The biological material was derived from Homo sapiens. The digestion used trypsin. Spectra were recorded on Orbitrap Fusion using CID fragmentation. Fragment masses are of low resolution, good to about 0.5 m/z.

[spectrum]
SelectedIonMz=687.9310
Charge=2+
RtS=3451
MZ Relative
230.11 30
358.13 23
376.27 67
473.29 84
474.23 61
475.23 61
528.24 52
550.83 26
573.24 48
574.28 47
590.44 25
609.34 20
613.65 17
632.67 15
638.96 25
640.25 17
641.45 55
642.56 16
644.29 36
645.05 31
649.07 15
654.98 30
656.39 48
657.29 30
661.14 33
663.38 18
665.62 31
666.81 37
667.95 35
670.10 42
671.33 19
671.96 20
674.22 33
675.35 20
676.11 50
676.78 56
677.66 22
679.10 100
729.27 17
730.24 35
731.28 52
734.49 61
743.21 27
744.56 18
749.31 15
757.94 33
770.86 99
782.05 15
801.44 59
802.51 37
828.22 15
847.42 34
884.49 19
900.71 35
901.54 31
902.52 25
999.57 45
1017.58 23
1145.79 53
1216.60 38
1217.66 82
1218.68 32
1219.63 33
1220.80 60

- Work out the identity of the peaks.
  y1 at 376.27; y2 at 475.23; y4 at 734.49; y5 at 847.42; y6 at 1017.58; b2 at 358.13; b3 at 528.24; b4 at 641.45; b5 at 801.44; b7 at 999.57; precursor-H2O²⁺ at 679.10; b4 iso1 at 642.56; b5 iso1 at 802.51

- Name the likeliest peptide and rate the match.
  (tmt)-GAK(ac)LC(cam)VVK(tmt) 99%

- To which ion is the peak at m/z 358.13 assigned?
  Peak at m/z 358.13, assigned b2: the first 2 residues (GA), charge 1+.

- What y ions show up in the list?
  y1, y2, y4, y5 and y6.

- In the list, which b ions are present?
  b2, b3, b4, b5 and b7.